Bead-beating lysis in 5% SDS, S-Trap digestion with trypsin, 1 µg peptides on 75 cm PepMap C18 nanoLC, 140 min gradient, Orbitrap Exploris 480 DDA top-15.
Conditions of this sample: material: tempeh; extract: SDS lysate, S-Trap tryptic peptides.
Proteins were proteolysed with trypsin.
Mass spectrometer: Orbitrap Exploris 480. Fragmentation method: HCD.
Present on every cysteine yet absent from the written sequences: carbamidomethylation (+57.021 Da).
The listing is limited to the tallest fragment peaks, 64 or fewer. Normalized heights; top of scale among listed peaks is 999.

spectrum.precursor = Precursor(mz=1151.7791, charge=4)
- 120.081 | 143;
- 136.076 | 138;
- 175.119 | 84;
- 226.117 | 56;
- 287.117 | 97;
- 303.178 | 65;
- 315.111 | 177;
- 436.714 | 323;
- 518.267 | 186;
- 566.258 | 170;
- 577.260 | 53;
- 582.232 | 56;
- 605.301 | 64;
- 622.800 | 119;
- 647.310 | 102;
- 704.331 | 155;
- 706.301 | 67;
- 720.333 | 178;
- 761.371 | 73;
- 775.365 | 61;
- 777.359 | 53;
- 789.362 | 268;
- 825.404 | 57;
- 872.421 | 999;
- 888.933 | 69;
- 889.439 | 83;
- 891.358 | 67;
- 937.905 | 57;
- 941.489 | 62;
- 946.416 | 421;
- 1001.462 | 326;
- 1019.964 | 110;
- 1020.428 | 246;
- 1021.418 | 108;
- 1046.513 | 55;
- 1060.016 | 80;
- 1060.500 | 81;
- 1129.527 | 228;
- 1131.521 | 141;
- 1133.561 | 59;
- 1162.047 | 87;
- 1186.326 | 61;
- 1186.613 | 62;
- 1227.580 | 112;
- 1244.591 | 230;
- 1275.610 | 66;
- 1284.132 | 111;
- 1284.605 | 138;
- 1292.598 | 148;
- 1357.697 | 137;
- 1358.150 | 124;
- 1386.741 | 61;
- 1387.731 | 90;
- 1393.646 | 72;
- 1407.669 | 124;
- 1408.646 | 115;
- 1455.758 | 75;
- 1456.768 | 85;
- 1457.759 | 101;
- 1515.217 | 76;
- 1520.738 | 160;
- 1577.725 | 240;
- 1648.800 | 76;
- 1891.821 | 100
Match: RPSYTN[+0.9840]GPQEIYIQQGNGIFGMIFPGCPSTYQEPQESQQR [0.98]
Chemical formula: C201H299N55O66S2; Calculated mass: 4603.1173 Da; Cleavages seen: 22 of 39
Peak assignments: {"120.081": "imm. F", "136.076": "imm. Y", "175.119": "y1", "226.117": "internal PQ", "303.178": "y2", "315.111": "internal PGC", "436.714": "y7++", "518.267": "y4", "566.258": "b10++", "577.260": "internal PSTYQ", "605.301": "b5", "622.800": "b11++", "647.310": "y5", "704.331": "b12++", "706.301": "internal PSTYQE", "720.333": "b6", "775.365": "y6", "777.359": "b7", "789.362": "y13++", "872.421": "y7", "888.933": "b15++", "889.439": "b15++ M+1", "937.905": "y16-NH3++", "946.416": "y16++", "1001.462": "y8", "1019.964": "y17++", "1129.527": "y9", "1131.521": "b10", "1227.580": "b11-NH3", "1244.591": "b11", "1292.598": "y10", "1393.646": "y11", "1407.669": "b12", "1520.738": "b13", "1577.725": "y13", "1648.800": "b14", "1891.821": "y16"}